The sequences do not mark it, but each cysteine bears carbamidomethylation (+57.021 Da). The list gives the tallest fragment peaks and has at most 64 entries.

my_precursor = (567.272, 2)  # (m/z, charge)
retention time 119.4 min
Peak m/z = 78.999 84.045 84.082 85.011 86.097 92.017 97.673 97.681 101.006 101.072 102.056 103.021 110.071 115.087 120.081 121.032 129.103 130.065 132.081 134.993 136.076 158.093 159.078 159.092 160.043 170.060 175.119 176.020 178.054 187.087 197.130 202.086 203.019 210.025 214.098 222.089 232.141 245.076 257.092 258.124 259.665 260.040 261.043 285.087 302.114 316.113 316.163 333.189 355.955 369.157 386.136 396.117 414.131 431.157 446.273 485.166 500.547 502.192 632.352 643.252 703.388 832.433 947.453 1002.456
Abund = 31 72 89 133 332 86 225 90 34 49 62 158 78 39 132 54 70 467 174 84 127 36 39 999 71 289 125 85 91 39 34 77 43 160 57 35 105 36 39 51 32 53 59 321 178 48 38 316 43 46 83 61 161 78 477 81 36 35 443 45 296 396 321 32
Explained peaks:
84.045: imm E-H2O
86.097: imm L/I
102.056: imm E
158.093: y1-NH3
159.078: int TG
159.092: imm W
175.119: y1
232.141: y2
245.076: int DE
258.124: int AW
302.114: b2
316.113: int DEA
316.163: y3-NH3
333.189: y3
431.157: b3
446.273: y4
502.192: b4
632.352: y5
703.388: y6
832.433: y7
947.453: y8
Assignment: WDEAWLTGR
Confidence: 99%
Mods: none | Theoretical neutral mass: 1132.5302 Da | Explained intensity: 52% | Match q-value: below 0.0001 | Order not fixed by the main ion series: none

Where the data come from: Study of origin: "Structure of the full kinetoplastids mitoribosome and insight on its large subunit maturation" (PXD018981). Organisms in this study: Leishmania tarentolae and Trypanosoma cruzi cruzi. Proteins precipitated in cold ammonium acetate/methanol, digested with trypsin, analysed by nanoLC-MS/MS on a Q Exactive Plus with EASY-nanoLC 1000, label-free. The enzyme used for digestion was trypsin. The data were collected using HCD fragmentation.